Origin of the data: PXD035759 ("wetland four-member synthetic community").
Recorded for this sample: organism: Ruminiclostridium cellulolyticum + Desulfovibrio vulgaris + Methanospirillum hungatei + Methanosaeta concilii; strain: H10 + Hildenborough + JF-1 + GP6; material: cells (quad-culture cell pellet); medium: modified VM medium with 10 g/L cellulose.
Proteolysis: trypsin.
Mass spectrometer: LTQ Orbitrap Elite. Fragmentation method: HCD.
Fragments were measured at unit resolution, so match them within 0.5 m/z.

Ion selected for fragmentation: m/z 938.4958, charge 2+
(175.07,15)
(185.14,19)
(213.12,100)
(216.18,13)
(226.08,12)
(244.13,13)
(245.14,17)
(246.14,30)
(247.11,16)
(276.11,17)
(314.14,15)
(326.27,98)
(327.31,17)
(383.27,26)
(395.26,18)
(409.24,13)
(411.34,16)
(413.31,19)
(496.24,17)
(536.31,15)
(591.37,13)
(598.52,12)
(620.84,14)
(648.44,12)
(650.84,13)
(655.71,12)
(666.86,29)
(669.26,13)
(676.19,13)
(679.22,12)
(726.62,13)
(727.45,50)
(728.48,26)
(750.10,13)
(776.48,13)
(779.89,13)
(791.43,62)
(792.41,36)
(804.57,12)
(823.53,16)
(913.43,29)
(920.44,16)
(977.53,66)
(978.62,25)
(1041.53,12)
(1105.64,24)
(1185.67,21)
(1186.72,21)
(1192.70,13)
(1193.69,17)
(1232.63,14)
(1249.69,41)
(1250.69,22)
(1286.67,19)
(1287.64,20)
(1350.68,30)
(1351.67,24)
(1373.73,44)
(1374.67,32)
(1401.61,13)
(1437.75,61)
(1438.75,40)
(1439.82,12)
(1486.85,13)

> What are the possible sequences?
LVIISTGSQGEPM[+15.9949]SALTR - firm

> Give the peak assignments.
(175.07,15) y1
(185.14,19) a2
(213.12,100) b2
(216.18,13) unassigned
(226.08,12) unassigned
(244.13,13) unassigned
(245.14,17) unassigned
(246.14,30) unassigned
(247.11,16) unassigned
(276.11,17) y2
(314.14,15) unassigned
(326.27,98) b3
(327.31,17) unassigned
(383.27,26) unassigned
(395.26,18) unassigned
(409.24,13) unassigned
(411.34,16) a4
(413.31,19) unassigned
(496.24,17) unassigned
(536.31,15) unassigned
(591.37,13) unassigned
(598.52,12) unassigned
(620.84,14) unassigned
(648.44,12) unassigned
(650.84,13) unassigned
(655.71,12) unassigned
(666.86,29) unassigned
(669.26,13) unassigned
(676.19,13) unassigned
(679.22,12) unassigned
(726.62,13) unassigned
(727.45,50) unassigned
(728.48,26) unassigned
(750.10,13) unassigned
(776.48,13) unassigned
(779.89,13) unassigned
(791.43,62) y7
(792.41,36) y7 13C
(804.57,12) unassigned
(823.53,16) unassigned
(913.43,29) unassigned
(920.44,16) y8
(977.53,66) y9
(978.62,25) y9 13C
(1041.53,12) unassigned
(1105.64,24) y10
(1185.67,21) unassigned
(1186.72,21) unassigned
(1192.70,13) y11
(1193.69,17) unassigned
(1232.63,14) y12-NH3
(1249.69,41) y12
(1250.69,22) y12 13C
(1286.67,19) unassigned
(1287.64,20) unassigned
(1350.68,30) y13
(1351.67,24) y13 13C
(1373.73,44) unassigned
(1374.67,32) unassigned
(1401.61,13) unassigned
(1437.75,61) y14
(1438.75,40) y14 13C
(1439.82,12) unassigned
(1486.85,13) unassigned

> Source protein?
Ribonuclease J (rnj, B8I2Y0, Ruminiclostridium cellulolyticum), residues 293 to 310.